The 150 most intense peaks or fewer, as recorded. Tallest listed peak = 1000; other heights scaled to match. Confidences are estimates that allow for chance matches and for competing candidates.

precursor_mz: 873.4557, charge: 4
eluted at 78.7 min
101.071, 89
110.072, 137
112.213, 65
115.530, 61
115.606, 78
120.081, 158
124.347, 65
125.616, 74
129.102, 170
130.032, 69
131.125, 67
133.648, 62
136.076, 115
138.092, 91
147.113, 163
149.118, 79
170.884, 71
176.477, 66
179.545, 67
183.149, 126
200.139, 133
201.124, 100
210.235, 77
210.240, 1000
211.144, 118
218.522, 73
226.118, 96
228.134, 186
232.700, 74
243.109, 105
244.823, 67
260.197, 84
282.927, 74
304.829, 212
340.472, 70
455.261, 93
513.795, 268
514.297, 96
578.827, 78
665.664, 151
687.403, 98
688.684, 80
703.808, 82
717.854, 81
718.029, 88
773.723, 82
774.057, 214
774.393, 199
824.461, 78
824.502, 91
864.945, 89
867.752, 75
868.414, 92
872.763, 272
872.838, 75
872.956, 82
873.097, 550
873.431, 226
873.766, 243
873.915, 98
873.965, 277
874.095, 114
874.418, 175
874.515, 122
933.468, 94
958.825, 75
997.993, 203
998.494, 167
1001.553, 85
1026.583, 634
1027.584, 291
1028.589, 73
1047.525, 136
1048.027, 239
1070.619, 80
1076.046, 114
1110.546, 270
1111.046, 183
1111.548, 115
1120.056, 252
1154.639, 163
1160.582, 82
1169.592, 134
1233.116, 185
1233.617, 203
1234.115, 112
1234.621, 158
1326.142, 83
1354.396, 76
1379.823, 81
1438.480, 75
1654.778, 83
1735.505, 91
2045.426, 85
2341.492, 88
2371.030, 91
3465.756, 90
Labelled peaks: 147.11 y1 +K; 260.20 y2 +L; 687.40 y7; 1026.58 y10 +PIE; 513.80 y10++; 1154.64 y11 +Q; 824.46 b8; 933.47 b17++; 997.99 b18++ +E; 665.66 b18+++; 1047.53 b19++ +V; 1076.05 b20++ +G; 1233.12 b23++ +SVQ; 129.10 y1-H2O; 1110.55 b21-H2O++; 1160.58 b22-NH3++; 101.07 imm(Q); 110.07 imm(H); 514.30 y10++ isotope; 998.49 b18++ isotope; 1027.58 y10 isotope; 1028.59 y10 2nd isotope; 1048.03 b19++ isotope; 1111.05 b21-H2O++ isotope; 1111.55 b21-H2O++ 2nd isotope; 1233.62 b23++ isotope; 1234.12 b23++ 2nd isotope; 1234.62 b23++ 3rd isotope
Assignment: AAIRPDTVLVSM[+15.9949]MHVNNEVGSVQPIEAAGEVLK (prob. 45%); alternatively AAIRPDTVLVSMM[+15.9949]HVNNEVGSVQPIEAAGEVLK (prob. 45%)
Same sequence; the site is what is uncertain.
Species: Bacillus subtilis

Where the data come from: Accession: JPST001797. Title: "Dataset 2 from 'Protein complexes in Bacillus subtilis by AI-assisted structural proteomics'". Sampled organism(s): Bacillus subtilis subsp. subtilis str. 168. In-cell DSSO crosslinking, lysis, insoluble debris fraction, tryptic digestion, SCX enrichment/fractionation then peptide SEC; LC-MS/MS on Q Exactive HF with Ultimate 3000 UHPLC. Experimental condition: strain: 168; material: cell debris (insoluble fraction); treatment: in-cell crosslinking with DSSO; fraction: SCX 8. Protein digestion was performed with trypsin. Acquisition was done on Q Exactive HF.